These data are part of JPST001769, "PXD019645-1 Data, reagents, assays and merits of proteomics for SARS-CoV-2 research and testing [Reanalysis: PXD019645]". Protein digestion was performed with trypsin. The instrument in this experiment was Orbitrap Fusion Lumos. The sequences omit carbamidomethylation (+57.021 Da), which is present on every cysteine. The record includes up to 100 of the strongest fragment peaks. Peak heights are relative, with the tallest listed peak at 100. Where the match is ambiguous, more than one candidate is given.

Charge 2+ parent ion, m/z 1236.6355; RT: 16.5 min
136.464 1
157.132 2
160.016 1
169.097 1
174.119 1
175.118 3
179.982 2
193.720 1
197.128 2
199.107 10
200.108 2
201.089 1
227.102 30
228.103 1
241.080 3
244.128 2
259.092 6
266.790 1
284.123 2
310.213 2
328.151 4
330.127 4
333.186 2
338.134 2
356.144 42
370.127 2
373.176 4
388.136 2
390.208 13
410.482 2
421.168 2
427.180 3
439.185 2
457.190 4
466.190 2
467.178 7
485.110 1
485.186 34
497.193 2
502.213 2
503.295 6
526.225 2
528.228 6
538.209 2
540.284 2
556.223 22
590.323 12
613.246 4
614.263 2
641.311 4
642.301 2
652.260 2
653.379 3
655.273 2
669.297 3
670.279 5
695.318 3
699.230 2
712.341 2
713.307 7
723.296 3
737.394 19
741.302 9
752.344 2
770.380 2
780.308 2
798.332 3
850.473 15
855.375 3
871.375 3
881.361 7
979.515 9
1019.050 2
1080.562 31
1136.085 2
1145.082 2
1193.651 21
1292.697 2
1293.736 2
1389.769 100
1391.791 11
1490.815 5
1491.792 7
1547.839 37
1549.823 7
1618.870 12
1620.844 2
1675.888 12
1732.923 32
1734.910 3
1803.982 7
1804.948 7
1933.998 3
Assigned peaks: 175.118 y1, 333.186 y3, 390.208 y4, 503.295 y5, 590.323 y6, 737.394 y7, 850.473 y8, 979.515 y9, 1080.562 y10, 1193.651 y11, 1389.769 y13, 1490.815 y14, 1547.839 y15, 1618.870 y16, 1675.888 y17, 1732.923 y18, 669.297 b6, 373.176 y4-NH3, 157.132 a2, 641.311 a6, 169.097 internal AP, 197.128 internal PV, 199.107 internal TP, 227.102 internal PE, 241.080 internal EE-H2O, 259.092 internal EE, 310.213 internal PVI, 330.127 internal EEA, 338.134 internal PEE-H2O, 356.144 internal PEE, 388.136 internal EEE, 427.180 internal APEE, 485.186 internal PEEE, 556.223 internal PEEEA, 613.246 internal PEEEAG
Top hit: LAPEEEAGGAGTPVITEIFSLGGTR 99%
Modifications: none
Molecular formula: C108H174N28O38
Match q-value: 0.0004
Precursor neutral mass: 2471.256 Da